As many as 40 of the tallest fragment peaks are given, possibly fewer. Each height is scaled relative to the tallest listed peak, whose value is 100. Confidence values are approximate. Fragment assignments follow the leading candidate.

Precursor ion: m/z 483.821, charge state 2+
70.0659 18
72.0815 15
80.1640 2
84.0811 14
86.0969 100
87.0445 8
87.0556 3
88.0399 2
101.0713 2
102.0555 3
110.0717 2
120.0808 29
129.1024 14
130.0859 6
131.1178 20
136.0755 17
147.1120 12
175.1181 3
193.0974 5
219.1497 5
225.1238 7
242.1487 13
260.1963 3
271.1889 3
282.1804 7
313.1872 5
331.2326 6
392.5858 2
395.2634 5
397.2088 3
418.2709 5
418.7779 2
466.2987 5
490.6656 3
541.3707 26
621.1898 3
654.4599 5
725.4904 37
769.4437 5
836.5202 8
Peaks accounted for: 147.11 (y1), 260.20 (y2), 331.23 (y3), 541.37 (y5), 271.19 (y5++), 654.46 (y6), 725.49 (y7), 242.15 (b2), 313.19 (b3), 129.10 (y1-H2O), 130.09 (y1-NH3), 836.52 (y8-NH3), 225.12 (b2-NH3), 282.18 (internal ALP), 395.26 (internal ALPI), 70.07 (immonium P), 84.08 (immonium K-NH3), 86.10 (immonium L/I), 101.07 (immonium Q)
Leading candidate: LQALPIALK (very strong)
Share of listed intensity explained: 67% | Cleavages seen: 6 of 8 | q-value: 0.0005 | Observed mass: 965.627 Da | Stretches of unproven order: L1-Q2, P5-I6

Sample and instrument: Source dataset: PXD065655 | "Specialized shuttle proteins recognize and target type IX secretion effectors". organism=Flavobacterium johnsoniae. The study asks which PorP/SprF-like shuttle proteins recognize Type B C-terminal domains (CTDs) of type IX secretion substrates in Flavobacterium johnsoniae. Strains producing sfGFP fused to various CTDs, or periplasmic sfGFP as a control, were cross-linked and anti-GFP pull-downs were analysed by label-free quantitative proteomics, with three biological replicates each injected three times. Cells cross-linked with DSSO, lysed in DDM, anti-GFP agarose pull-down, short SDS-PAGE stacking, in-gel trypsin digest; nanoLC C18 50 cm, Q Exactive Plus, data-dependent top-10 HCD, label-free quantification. Sample conditions: strain: CJ1827 (streptomycin-resistant derivative of ATCC 17061); material: cell lysate; medium: Casitone Yeast Extract (CYE); extract: anti-GFP co-immunoprecipitation after DSSO cross-linking. Digestion enzyme: trypsin. Spectra were acquired on Q Exactive Plus. These are deconvoluted peaks, so an ion of higher charge, the precursor included, can appear at its 1+ m/z.